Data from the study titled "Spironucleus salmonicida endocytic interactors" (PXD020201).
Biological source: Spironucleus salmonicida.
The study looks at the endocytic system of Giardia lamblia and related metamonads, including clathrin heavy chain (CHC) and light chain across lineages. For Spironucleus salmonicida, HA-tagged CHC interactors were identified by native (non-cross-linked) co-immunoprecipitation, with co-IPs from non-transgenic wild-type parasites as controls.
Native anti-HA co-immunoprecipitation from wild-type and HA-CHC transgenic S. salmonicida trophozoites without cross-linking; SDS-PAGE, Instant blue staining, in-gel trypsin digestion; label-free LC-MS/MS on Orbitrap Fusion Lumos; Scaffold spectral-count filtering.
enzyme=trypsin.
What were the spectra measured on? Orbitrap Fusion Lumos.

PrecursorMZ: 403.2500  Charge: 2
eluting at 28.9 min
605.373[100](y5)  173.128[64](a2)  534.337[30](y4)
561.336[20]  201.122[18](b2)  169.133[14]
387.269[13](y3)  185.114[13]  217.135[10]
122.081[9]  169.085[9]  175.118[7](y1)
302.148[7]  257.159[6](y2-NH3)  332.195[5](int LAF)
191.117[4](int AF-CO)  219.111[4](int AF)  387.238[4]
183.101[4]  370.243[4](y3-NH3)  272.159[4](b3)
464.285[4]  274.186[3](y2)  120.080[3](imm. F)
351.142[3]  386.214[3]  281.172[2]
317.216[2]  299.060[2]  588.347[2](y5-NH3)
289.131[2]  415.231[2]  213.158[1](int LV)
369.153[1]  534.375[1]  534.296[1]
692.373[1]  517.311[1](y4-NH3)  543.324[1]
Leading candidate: SLAFLVR (0.99)
Mods: none
Formula: C38H64N10O9
Error: -0.4 ppm
Matched intensity: 71%
Protein: Protein kinase domain-containing protein (SS50377_18364, V6LC62)
Precursor neutral mass: 804.485 Da
Order not fixed by the main ion series: S1-L2
Another precursor seems to contribute: IMPFGLK (2+, m/z 403.24): y3 = 317.216, y4 = 464.285, y5 = 561.336, y6 = 692.373